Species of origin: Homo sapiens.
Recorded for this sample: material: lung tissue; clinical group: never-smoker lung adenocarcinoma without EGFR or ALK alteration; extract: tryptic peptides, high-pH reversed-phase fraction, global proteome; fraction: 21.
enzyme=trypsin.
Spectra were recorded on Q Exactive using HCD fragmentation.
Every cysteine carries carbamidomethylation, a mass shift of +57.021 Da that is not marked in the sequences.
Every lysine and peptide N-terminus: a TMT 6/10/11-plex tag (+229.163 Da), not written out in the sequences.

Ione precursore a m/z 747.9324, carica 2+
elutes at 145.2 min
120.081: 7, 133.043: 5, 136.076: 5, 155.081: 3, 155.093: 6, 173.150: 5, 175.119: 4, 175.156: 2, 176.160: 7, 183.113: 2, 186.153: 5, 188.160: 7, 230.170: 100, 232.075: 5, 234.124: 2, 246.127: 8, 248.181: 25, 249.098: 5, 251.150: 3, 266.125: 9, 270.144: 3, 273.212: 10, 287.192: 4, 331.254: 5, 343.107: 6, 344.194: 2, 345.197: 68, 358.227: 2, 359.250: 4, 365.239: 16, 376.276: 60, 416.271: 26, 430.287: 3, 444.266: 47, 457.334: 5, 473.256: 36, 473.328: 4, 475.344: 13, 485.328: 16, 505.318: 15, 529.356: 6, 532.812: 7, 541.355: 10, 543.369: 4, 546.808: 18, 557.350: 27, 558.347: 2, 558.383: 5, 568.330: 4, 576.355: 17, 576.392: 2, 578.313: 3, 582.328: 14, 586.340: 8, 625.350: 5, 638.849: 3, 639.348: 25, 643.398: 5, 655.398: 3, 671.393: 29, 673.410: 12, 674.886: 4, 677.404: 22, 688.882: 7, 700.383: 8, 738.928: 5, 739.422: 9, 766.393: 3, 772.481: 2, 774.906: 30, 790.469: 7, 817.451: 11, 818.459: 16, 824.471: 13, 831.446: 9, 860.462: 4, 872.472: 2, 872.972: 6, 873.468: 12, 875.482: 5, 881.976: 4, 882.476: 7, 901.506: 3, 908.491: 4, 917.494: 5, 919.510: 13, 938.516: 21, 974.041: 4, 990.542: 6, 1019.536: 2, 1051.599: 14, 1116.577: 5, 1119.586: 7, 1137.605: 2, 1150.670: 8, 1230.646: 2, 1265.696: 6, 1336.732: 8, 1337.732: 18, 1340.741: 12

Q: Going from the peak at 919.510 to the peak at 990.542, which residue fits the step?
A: Peak-to-peak difference 71.032; matches alanine (A), residue mass 71.037.

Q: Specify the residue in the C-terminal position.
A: Lysine, written K.

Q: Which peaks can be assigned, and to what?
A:
* 230.17 = cleaved tag
* 345.20 = b1
* 376.28 = y1
* 444.27 = b2
* 671.39 = b4
* 557.35 = b3
* 416.27 = a2
* 677.40 = y4
* 938.52 = y6
* 576.36 = y3
* 818.46 = b5
* 505.32 = y2
* 1051.60 = y7
* 824.47 = y5
* 919.51 = b6
* 739.42 = parent-NH3++
* 1150.67 = y8
* 790.47 = a5
* 1119.59 = b8
* 120.08 = F immonium
* 990.54 = b7
* 529.36 = a3
* 643.40 = a4
* 738.93 = parent-H2O++
* 359.25 = y1-NH3
* 901.51 = b6-H2O
* 558.35 = y3-H2O

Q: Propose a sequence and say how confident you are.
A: DVINFTAEK, very high